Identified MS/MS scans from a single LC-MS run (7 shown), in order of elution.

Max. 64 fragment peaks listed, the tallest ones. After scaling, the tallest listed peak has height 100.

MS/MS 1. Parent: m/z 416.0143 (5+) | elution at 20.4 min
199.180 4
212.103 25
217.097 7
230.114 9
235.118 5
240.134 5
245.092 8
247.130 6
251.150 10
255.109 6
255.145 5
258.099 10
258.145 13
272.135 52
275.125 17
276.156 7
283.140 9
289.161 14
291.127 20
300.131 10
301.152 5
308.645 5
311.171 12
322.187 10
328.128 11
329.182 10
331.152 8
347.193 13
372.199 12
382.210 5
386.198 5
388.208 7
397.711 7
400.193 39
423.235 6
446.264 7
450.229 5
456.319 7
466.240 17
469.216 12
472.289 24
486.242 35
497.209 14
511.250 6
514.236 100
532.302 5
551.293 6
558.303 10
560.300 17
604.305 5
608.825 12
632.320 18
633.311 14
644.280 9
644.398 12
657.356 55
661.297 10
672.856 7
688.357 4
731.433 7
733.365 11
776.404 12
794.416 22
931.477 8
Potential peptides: {"RDQNFAGATAIHHPNVAEK": "high, 99%"}
Precursor mass error: +2.6 ppm
Protein: Lysyl endopeptidase (Q7M135)
Position in protein: 137-155
Order taken from the database: R1-D2, G7-A8, A10-I11, E18-K19
Fragment annotation: b4+ (514.236); y6+ (657.356); b2+ (272.135); b3+ (400.193); a4+ (486.242); int PN (212.103); y7+ (794.416); y8++ (466.240); int HH (275.125); y5+ (560.300); b12-NH3++ (633.311); b4-NH3+ (497.209); y2-H2O+ (258.145); y3+ (347.193); int PNV (311.171); y7-H2O+ (776.404); a3+ (372.199); y11++ (608.825); int AIH (322.187); b5+ (661.297); int IH (251.150); y6++ (329.182); y10++ (558.303); b5-NH3+ (644.280); int GAT (230.114); b5++ (331.152); y8+ (931.477); y2+ (276.156); y7++ (397.711); int IHH (388.208); y4+ (446.264); y13++ (672.856); b2-NH3+ (255.109); int TAIH (423.235); int PNVAE (511.250); int HH-CO (247.130); int HP (235.118); int AGAT (301.152); int PNVA (382.210)

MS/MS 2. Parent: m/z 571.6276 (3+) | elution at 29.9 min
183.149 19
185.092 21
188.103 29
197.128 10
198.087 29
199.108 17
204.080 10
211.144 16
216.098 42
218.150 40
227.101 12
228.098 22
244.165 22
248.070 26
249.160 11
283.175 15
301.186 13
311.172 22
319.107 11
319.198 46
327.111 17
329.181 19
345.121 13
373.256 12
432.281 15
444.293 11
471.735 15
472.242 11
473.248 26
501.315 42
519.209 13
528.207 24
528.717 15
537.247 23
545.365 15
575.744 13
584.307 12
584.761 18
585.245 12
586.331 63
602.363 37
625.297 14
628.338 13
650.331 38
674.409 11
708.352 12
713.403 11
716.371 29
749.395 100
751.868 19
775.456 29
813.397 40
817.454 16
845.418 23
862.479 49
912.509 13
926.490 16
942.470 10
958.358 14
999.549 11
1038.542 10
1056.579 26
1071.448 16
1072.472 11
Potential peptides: {"LPSC[+57.0215]AQGSHTELLTAK": "high, 99%"}
Precursor mass error: +2.7 ppm
Protein: Breast cancer anti-estrogen resistance protein 3 (BCAR3, O75815)
Position in protein: 446-461
Order taken from the database: L1-P2, A5-Q6, A15-K16
Fragment annotation: y3+ (319.198); y2+ (218.150); y7+ (775.456); y10+ (1056.579); y14++ (751.868); a2+ (183.149); b11++ (584.761); int PSC[+57.0215]-H2O (327.111); b2+ (211.144); y5+ (545.365); y4+ (432.281); y12++ (628.338); y3-H2O+ (301.186); y8+ (912.509); int PSC[+57.0215] (345.121); y11-NH3++ (584.307); y13++ (708.352); y6+ (674.409); int SC[+57.0215]A (319.107); y9+ (999.549)
Likely co-fragmented peptide: NTLYLQM[+15.9949]SR, charge 2, m/z 571.29; its peaks: b2+ (216.098); b3+ (329.181); y4+ (537.247); y5+ (650.331); y6+ (813.397)

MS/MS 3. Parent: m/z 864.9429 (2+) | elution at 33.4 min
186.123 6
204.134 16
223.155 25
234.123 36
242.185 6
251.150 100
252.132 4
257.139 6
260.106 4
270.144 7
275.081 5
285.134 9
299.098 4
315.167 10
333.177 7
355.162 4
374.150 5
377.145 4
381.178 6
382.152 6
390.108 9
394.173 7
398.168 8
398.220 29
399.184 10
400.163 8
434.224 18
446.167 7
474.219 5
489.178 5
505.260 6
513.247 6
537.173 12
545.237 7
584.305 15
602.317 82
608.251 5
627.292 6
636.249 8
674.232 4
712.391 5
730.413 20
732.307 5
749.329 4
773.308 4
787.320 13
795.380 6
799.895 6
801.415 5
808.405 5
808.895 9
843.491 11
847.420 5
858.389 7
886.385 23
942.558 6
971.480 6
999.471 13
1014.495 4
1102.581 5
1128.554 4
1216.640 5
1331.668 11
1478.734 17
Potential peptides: {"LHFDNC[+57.0215]VLKPATEGK": "high, 99%"}
Precursor mass error: +2.7 ppm
Protein: ATPase family AAA domain-containing protein 3B (ATAD3B, Q5T9A4)
Position in protein: 487-501
Order taken from the database: G14-K15
Fragment annotation: b2+ (251.150); y6+ (602.317); b3+ (398.220); a2+ (223.155); b7+ (886.385); y7+ (730.413); y4+ (434.224); y13+ (1478.734); y2+ (204.134); y6-H2O+ (584.305); b8+ (999.471); b6+ (787.320); int FDNC[+57.0215] (537.173); y8+ (843.491); y12+ (1331.668); y3-H2O+ (315.167); int HF (285.134); int DNC[+57.0215] (390.108); int HFD (400.163); int PAT (270.144); a7+ (858.389); y3+ (333.177); y14-NH3++ (799.895); int HF-CO (257.139); a8+ (971.480); int LK (242.185); b4+ (513.247); y9+ (942.558); y5+ (505.260); b5+ (627.292); y2-H2O+ (186.123); y7-H2O+ (712.391); int NC[+57.0215] (275.081); int DNC[+57.0215]V (489.178); int NC[+57.0215]V (374.150); y10+ (1102.581); y11+ (1216.640); y14++ (808.405); int FDN (377.145); int C[+57.0215]V (260.106)

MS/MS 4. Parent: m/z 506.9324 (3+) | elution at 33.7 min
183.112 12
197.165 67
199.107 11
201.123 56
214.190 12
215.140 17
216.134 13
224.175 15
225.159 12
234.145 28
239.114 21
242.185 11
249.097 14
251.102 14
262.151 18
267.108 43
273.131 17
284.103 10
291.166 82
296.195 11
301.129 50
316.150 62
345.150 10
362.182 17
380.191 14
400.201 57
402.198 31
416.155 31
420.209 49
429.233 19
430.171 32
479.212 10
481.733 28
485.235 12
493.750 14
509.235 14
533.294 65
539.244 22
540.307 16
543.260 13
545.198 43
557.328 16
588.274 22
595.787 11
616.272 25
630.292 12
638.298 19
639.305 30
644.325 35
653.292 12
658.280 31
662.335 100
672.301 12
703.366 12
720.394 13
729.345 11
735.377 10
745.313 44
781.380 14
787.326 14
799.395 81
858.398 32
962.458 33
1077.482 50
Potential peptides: {"KISLDYHEIEGSK": "high, 99%"}
Precursor mass error: +1.8 ppm
Protein: Intermembrane lipid transfer protein VPS13C (VPS13C, Q709C8)
Position in protein: 961-973
Order taken from the database: K1-I2, S12-K13
Fragment annotation: y6+ (662.335); y3+ (291.166); y7+ (799.395); y5+ (533.294); int SLD (316.150); y7++ (400.201); int IS (201.123); int YH (301.129); y9+ (1077.482); y4+ (420.209); int HE (267.108); int DYHE (545.198); y6-H2O+ (644.325); y8+ (962.458); int YHE (430.171); int DYH (416.155); y4-H2O+ (402.198); y11++ (639.305); y8++ (481.733); y2+ (234.145); y9++ (539.244); int HE-CO (239.114); b7++ (429.233); int HEI-H2O (362.182); b5-NH3+ (540.307); b5+ (557.328); b2-H2O+ (224.175); int HEI (380.191); b8++ (493.750); int HEIE (509.235); y7-H2O+ (781.380); int HE-H2O (249.097); int YHEI (543.260); y2-H2O+ (216.134); b6+ (720.394); b2-NH3+ (225.159); b6-NH3+ (703.366); b8-NH3++ (485.235); a2+ (214.190); y11-H2O++ (630.292); int IS-H2O (183.112); b2+ (242.185); y10++ (595.787); int SLDY (479.212)

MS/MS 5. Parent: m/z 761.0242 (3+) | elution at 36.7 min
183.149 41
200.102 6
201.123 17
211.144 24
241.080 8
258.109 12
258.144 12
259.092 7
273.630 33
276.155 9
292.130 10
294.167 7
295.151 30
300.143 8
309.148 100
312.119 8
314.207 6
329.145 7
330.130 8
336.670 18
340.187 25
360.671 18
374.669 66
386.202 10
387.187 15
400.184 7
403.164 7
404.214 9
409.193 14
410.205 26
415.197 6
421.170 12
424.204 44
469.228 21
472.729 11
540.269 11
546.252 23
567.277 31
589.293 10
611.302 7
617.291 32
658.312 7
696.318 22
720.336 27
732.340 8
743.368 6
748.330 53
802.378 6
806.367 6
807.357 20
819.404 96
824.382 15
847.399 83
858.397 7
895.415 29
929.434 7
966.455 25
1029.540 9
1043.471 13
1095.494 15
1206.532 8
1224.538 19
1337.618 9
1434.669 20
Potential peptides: {"HRDHAMVPLEEAAQEYQEK": "fairly high, 90%"}
Precursor mass error: -3.7 ppm
Protein: E3 ubiquitin-protein ligase TRIM21 (TRIM21, P19474)
Position in protein: 120-138
Order taken from the database: H1-R2, E18-K19
Fragment annotation: b5++ (309.148); a7+ (819.404); b7+ (847.399); b6++ (374.669); b6+ (748.330); b7++ (424.204); int PL-CO (183.149); b4++ (273.630); b5+ (617.291); y4+ (567.277); y7+ (895.415); a6+ (720.336); y8+ (966.455); int PLE (340.187); int PL (211.144); b4+ (546.252); y5+ (696.318); int PLEE (469.228); y6-NH3+ (807.357); y12+ (1434.669); y10+ (1224.538); y9+ (1095.494); y6+ (824.382); y3-NH3+ (387.187); b3+ (409.193); int QE (258.109); int QEY (421.170); y2-H2O+ (258.144); int PLEEA (540.269); b8++ (472.729); y3-H2O+ (386.202); a5+ (589.293); int YQ (292.130); y2+ (276.155); y11+ (1337.618); y3+ (404.214); int EEA-H2O (312.119); y10-H2O+ (1206.532); b5-H2O++ (300.143); int EE-H2O (241.080); int EEA (330.130); b2+ (294.167); b11++ (658.312); int EAAQ (400.184); int AQE (329.145); int PLEEAA (611.302); int EE (259.092); int QEY-H2O (403.164); b7-H2O++ (415.197); int AQ (200.102); y6-H2O+ (806.367)

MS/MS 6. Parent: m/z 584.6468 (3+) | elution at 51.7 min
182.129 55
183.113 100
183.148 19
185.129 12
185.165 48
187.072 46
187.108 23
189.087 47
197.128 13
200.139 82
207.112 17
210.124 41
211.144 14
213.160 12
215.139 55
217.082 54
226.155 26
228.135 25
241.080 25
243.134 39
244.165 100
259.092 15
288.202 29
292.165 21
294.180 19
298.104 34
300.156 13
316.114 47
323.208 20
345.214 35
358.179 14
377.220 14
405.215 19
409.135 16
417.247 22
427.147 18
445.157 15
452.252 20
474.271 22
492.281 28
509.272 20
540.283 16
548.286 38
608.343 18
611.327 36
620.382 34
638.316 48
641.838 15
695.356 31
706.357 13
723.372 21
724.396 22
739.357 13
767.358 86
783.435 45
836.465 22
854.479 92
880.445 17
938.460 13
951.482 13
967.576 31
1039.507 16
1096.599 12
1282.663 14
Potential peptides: {"QVLEGEEIAYKFTPK": "high, 99%"}
Precursor mass error: +2.5 ppm
Protein: Lamin-B2 (LMNB2, Q03252)
Position in protein: 506-520
Order taken from the database: Q1-V2, G5-E6, P14-K15
Fragment annotation: y2+ (244.165); y7+ (854.479); b7-H2O+ (767.358); a2+ (200.139); int LE-CO (215.139); b6-H2O+ (638.316); int VL-CO (185.165); int EGE (316.114); int EG (187.072); y6+ (783.435); b2-H2O+ (210.124); int LE (243.134); y3+ (345.214); y5+ (620.382); int EGE-H2O (298.104); b12-H2O++ (695.356); y8+ (967.576); y4+ (492.281); y2-H2O+ (226.155); b2+ (228.135); int EE-H2O (241.080); y7-H2O+ (836.465); y4-H2O+ (474.271); int YK (292.165); b3-H2O+ (323.208); b5-H2O+ (509.272); b4-H2O+ (452.252); b8-H2O+ (880.445); y9-NH3++ (540.283); int EGEE (445.157); y11++ (641.838); int EE (259.092); y11+ (1282.663); int KFT (377.220); b9-H2O+ (951.482); int LEG (300.156); y12++ (706.357); y9+ (1096.599); int IA (185.129); int VL (213.160)

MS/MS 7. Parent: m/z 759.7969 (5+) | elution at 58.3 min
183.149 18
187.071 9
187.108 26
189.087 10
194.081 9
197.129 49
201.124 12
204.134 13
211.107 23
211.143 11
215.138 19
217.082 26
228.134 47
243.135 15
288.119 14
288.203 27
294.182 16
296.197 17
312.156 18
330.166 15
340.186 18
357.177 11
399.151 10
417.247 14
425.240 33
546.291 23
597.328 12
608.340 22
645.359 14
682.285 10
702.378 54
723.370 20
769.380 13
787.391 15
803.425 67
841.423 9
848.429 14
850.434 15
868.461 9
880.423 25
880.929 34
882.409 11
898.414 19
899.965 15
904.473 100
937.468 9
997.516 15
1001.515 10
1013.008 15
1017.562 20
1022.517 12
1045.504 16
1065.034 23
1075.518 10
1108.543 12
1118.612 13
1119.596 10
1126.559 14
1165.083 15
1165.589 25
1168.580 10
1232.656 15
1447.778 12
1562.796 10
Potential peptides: {"VQETGEIKEPLEISISQDVHDSKNTLTTGVEEIR": "high, 99%"}
Precursor mass error: +6.8 ppm
Protein: Intermembrane lipid transfer protein VPS13C (VPS13C, Q709C8)
Position in protein: 1385-1418
Order taken from the database: V1-Q2, T4-I13, S14-I15, S16-D18, S22-K23, I33-R34
Fragment annotation: y8+ (904.473); y7+ (803.425); y6+ (702.378); int TL-H2O (197.129); b2+ (228.134); y2+ (288.203); b21-H2O++ (1165.589); y19++ (1065.034); b2-NH3+ (211.107); y4+ (546.291); y9+ (1017.562); int TL (215.138); int EPL (340.186); int EIS-H2O (312.156); int PL-CO (183.149); y15++ (850.434); y11+ (1232.656); y21++ (1165.083); y16++ (899.965); y18-NH3++ (1013.008); int EIS (330.166); int EI (243.135); y3+ (417.247); int ETG (288.119); y5+ (645.359); y10+ (1118.612); b20-NH3++ (1108.543); y13+ (1447.778); int IS (201.124); b3+ (357.177); int PL (211.143); y14+ (1562.796); b16-H2O++ (868.461); y15-H2O++ (841.423); int GE (187.071)

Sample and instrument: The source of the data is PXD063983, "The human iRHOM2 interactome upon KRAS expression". Sample: Homo sapiens. The sample: material: cells (anti-HA immunoprecipitate); genotype: empty vector; treatment: GFP control; medium: DMEM high glucose with 10% FBS; extract: anti-HA pull-down, on-bead tryptic digest. Protein cleavage by trypsin. MS2 spectra: HCD, acquired on Q Exactive.